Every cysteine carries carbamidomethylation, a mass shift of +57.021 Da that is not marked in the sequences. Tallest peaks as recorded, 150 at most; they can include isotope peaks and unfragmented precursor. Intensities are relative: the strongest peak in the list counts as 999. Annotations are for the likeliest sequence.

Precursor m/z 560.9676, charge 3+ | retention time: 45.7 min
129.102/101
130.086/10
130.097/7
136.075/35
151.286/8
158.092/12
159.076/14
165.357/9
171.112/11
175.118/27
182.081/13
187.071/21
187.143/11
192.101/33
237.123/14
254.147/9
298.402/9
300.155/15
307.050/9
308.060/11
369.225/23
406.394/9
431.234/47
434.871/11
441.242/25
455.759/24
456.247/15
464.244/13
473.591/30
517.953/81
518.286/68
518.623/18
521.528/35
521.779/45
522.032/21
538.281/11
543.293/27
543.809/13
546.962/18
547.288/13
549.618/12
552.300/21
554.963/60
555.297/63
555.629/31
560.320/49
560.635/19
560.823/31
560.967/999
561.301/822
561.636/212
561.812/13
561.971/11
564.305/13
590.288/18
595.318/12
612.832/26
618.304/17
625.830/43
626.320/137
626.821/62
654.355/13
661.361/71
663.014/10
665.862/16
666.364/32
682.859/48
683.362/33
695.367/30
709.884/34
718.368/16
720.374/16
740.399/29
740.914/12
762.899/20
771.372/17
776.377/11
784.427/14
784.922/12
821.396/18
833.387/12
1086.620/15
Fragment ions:
- 175.118: y1
- 431.234: y4
- 771.372: y7
- 464.244: y8++
- 517.953: y14+++
- 187.071: b2
- 300.155: b3
- 455.759: b8++
- 625.830: b11++
- 654.355: b12++
- 718.368: b13++
- 158.092: y1-NH3
- 626.320: y11-NH3++
- 682.859: y12-NH3++
- 159.076: a2
- 554.963: prec-H2O+++
- 560.967: prec+++
- 518.286: y14+++ isotope
- 518.623: y14+++ 2nd isotope
- 555.297: prec-H2O+++ isotope
- 555.629: prec-H2O+++ 2nd isotope
- 561.301: prec+++ isotope
- 561.636: prec+++ 2nd isotope
- 561.971: prec+++ 3rd isotope
- 626.821: y11-NH3++ isotope
- 683.362: y12-NH3++ isotope
Possible identities:
1. EGLLGQRRPQDGQAR 0.99
Elemental formula: C68H117N27O23
Calculated monoisotopic mass: 1679.8816 Da
Precursor error: -0.4 ppm
Share of listed intensity explained: 71%
Bonds covered: 9 of 14
Source protein: Monofunctional C1-tetrahydrofolate synthase, mitochondrial (MTHFD1L, Q6UB35)
Organism: Homo sapiens

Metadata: The study's record names Homo sapiens and Mus musculus. Cleavage enzyme: trypsin. Tandem mass spectra were obtained on Q Exactive.